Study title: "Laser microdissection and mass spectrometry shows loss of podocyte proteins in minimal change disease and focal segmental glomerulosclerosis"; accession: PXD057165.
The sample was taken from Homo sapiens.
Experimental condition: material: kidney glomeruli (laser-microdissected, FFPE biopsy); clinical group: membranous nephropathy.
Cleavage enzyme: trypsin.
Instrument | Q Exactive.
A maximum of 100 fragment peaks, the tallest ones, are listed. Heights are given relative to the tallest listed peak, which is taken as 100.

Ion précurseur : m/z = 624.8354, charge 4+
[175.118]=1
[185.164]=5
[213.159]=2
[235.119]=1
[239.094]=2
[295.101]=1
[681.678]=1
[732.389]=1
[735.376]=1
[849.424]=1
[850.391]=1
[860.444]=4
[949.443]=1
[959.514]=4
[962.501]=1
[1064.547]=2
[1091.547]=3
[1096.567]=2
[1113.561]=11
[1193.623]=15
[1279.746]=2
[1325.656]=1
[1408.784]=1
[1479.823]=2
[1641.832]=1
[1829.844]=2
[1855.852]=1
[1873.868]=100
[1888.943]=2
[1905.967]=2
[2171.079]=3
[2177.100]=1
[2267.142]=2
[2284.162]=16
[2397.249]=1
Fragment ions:
m/z 175.118: y1 +R
m/z 732.389: y6
m/z 860.444: y7 +Q
m/z 959.514: y8 +V
m/z 1096.567: y9 +H
m/z 1193.623: y10 +P
m/z 1905.967: y16
m/z 681.678: y17+++ +H
m/z 2171.079: y19 +GA
m/z 2284.162: y20 +L
m/z 2397.249: y21 +I
m/z 213.159: b2 +VI
m/z 1888.943: y16-NH3
m/z 2267.142: y20-NH3
m/z 185.164: a2
Top hit: VILGAHQEVNLEPHVQEIEVSR (99%)
Theoretical neutral mass: 2495.3132 Da | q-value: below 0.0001 | From protein: Plasminogen (PLG, P00747) | Protein positions: 635-656